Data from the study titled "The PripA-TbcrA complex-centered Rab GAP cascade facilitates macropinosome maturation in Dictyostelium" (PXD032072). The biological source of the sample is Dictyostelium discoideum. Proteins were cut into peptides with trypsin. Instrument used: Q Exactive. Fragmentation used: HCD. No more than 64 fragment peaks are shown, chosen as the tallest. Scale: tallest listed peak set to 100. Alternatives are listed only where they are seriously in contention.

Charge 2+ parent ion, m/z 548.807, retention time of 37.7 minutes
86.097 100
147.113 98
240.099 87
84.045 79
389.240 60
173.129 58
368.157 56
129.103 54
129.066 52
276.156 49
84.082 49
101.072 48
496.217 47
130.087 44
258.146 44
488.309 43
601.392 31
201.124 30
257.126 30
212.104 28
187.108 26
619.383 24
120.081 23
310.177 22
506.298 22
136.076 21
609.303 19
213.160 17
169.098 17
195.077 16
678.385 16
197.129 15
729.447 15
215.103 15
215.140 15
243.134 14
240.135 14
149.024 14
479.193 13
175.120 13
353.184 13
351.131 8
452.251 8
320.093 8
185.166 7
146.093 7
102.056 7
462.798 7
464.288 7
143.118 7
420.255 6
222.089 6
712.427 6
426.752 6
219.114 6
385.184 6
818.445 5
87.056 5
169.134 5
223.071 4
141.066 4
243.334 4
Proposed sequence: (pyro)-QQQQLVIEK
Estimated probability: 0.99
Matched intensity: 69%; Measured neutral mass: 1095.599 Da; Residues the ladder does not order: Q1-Q2
Ions assigned:
mz,ion
147.113,y1
276.156,y2
389.240,y3
488.309,y4
601.392,y5
729.447,y6
240.099,b2
368.157,b3
496.217,b4
609.303,b5
129.103,y1-18
130.087,y1-17
258.146,y2-18
712.427,y6-17
420.255,y7-18^2
222.089,b2-18
223.071,b2-17
351.131,b3-17
479.193,b4-17
84.045,a1
212.104,a2
185.166,int(LV-28)
213.160,int(LV)
215.140,int(IE-28)
243.134,int(IE)
257.126,int(QQ)
385.184,int(QQQ)
84.082,imm. K-17
86.097,imm. L/I
101.072,imm. Q
102.056,imm. E